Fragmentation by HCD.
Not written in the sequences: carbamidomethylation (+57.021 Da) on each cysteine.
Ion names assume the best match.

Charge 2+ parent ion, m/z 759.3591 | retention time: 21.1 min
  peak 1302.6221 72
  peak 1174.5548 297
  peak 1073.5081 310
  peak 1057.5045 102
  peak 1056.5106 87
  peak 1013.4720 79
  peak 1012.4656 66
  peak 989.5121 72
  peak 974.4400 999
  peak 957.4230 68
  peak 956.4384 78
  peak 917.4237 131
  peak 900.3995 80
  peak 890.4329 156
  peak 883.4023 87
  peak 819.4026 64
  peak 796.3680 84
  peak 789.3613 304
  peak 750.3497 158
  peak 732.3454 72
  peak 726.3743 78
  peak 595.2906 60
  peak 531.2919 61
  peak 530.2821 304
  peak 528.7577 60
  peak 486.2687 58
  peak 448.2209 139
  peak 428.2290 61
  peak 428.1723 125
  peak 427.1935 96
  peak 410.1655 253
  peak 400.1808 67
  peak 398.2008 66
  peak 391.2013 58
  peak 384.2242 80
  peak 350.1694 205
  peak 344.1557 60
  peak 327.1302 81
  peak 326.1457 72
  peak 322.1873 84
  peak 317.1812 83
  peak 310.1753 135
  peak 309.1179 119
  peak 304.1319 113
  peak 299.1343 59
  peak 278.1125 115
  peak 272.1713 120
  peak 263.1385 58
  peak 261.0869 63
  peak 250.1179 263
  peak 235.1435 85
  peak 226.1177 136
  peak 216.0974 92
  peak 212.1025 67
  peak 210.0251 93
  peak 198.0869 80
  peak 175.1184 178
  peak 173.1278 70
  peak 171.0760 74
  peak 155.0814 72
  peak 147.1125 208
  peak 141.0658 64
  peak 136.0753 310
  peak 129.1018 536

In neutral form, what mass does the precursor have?
Neutral mass = 2 × (m/z − 1.00728) = 1516.704 Da.

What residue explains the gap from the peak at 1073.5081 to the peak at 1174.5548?
Taking the difference yields 101.0467, in agreement with threonine (T), residue mass 101.0477.

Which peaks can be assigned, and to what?
  175.12 y1
  322.19 y2
  530.28 y4
  732.35 y6
  789.36 y7
  917.42 y8
  974.44 y9
  1073.51 y10
  1174.55 y11
  1302.62 y12
  216.10 b2
  344.16 b3
  900.40 y8-NH3
  956.44 y9-H2O
  957.42 y9-NH3
  198.09 b2-H2O
  326.15 b3-H2O
  327.13 b3-NH3
  427.19 b4-H2O
  428.17 b4-NH3
  750.35 parent-H2O++

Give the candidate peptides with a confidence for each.
QSQTVGQGSDAHFR (0.99)